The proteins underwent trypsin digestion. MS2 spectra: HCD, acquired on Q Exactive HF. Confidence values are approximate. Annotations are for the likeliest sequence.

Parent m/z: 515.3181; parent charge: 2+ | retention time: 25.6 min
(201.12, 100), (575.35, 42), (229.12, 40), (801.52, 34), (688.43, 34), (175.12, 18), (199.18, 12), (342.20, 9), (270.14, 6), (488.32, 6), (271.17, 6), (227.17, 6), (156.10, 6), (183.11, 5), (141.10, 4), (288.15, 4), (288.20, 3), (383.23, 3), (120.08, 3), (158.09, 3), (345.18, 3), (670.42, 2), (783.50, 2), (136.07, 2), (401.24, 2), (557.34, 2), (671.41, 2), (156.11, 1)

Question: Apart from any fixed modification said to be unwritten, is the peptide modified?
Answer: No, there is none to report.

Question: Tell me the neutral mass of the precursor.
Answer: In daltons, 1028.622, from (m/z − 1.00728) × 2.

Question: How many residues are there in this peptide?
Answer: Length: 9 residues.

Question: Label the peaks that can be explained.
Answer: 175.12: y1 +R, 288.20: y2 +I, 488.32: y4 +SL, 575.35: y5 +S, 688.43: y6 +L, 801.52: y7 +L, 229.12: b2 +DI, 342.20: b3 +L, 158.09: y1-NH3, 271.17: y2-NH3, 557.34: y5-H2O, 670.42: y6-H2O, 671.41: y6-NH3, 783.50: y7-H2O, 201.12: a2, 199.18: int(IL-CO), 227.17: int(IL), 270.14: int(LSS-H2O), 288.15: int(LSS), 401.24: int(LLSS)

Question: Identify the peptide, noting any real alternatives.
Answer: DILLSSLIR
Assignment confidence: near certain

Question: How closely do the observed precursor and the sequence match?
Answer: The error is -1.3 ppm, given a calculated m/z of 515.3188.

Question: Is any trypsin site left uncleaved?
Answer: There are none.

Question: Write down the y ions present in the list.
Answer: y1, y2, y4, y5, y6 and y7.

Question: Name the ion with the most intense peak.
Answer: What appears at m/z 201.12 is a2, namely the first 2 residues (DI), charge 1+, minus CO.